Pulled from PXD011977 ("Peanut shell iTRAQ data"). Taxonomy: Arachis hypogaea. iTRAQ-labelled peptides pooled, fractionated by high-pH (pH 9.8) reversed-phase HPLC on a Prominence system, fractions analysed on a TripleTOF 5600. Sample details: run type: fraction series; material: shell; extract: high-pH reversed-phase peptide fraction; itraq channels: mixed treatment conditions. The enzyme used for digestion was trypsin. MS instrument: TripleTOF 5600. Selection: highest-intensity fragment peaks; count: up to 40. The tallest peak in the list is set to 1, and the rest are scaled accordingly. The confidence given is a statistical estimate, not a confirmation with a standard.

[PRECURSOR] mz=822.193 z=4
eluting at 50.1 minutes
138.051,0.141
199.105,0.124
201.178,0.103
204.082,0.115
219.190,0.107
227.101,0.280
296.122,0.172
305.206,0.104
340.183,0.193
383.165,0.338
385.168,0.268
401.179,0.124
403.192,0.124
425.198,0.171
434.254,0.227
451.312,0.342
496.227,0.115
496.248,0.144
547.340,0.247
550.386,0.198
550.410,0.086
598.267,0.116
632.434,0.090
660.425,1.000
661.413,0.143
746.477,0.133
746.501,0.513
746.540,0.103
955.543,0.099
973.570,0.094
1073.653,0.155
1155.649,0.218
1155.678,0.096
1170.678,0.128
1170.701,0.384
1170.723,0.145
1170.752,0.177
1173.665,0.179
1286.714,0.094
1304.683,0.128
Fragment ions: int PE 227.101, int IPE 340.183, b1 434.254, y1 451.312, b2 547.340, y2 550.386, int PELEE 598.267, a3 632.434, b3 660.425, y4 746.501, b6-H2O 955.543, y7 1073.653, b8-H2O 1155.649, y8 1170.701, b8 1173.665, b9-H2O 1286.714, b9 1304.683
Suggested sequence: [iTRAQ8plex]-ELIPESVTMIPELEETPPTEPVVK[iTRAQ8plex]
Confidence: probable, 90%
PTMs: an iTRAQ 8-plex tag on the N-terminus and an iTRAQ 8-plex tag on K24 | Formula: C134[13C]14H245N31[15N]2O47S | Cleavages seen: 10 of 23 | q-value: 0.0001 | Observed mass: 3284.743 Da